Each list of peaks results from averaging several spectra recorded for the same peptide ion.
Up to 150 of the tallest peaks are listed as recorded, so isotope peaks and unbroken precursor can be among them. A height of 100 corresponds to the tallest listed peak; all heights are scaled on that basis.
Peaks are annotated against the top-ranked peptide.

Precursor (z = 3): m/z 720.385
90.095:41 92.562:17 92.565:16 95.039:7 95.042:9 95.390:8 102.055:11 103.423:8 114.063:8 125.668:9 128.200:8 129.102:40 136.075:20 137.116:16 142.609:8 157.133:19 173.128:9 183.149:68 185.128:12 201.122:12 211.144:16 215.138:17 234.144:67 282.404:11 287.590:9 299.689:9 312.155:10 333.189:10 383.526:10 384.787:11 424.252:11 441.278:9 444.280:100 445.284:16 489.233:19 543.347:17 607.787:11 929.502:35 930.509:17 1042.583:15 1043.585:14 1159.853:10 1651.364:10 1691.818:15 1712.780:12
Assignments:
444.28,y4+
234.14,y2+
129.10,y1-H2O+
929.50,b8+
136.08,immonium Y
489.23,int PIYD
930.51,b8+ M+1
543.35,y5+
445.28,y4+ M+1
1042.58,b9+
1043.59,b9+ M+1
424.25,b4-NH3+
102.06,immonium E
312.16,int DVP
441.28,b4+
Assignment: KALQPIYDLLENCDVPISK
ID confidence: 90%
Molecular formula: C97H159N23O30S
Theoretical neutral mass: 2158.1344 Da
Matched intensity: 49%
Cleavages seen: 6 of 18
Source protein: Isoaspartyl dipeptidase (iadA, P39377)
Position in protein: 207-225
Species: Escherichia coli
Order not fixed by the main ion series: K1-Q4, P5-D8, L10-D14, P16-I17, S18-K19

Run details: Sample organism: Escherichia coli. Fragmentation by HCD.